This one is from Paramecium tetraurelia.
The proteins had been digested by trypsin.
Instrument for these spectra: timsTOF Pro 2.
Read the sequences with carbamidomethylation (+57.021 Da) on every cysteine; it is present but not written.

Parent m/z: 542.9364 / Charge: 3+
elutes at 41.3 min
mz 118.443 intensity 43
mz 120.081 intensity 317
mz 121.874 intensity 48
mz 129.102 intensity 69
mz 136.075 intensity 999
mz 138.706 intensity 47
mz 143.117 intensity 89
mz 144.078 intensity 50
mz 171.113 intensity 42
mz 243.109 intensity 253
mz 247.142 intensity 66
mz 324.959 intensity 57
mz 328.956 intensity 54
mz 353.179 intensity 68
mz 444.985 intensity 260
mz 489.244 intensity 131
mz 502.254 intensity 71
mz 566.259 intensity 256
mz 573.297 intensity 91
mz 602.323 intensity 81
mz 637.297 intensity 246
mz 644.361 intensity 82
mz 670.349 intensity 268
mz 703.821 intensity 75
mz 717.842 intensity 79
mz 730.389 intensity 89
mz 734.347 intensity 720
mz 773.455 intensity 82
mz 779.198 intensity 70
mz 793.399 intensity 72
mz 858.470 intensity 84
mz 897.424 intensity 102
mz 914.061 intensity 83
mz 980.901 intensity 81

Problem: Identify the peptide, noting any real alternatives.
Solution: FVNQLQYPATGM(ox)NK - very high

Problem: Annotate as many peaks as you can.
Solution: 120.081 -> immonium F | 129.102 -> y1-H2O+ | 136.075 -> immonium Y | 243.109 -> int(NQ) | 247.142 -> b2+ | 489.244 -> b4+ | 566.259 -> y5+ | 573.297 -> y6-CH4SO+ | 602.323 -> b5+ | 637.297 -> y6+ | 670.349 -> y7-CH4SO+ | 730.389 -> b6+ | 734.347 -> y7+ | 897.424 -> y8+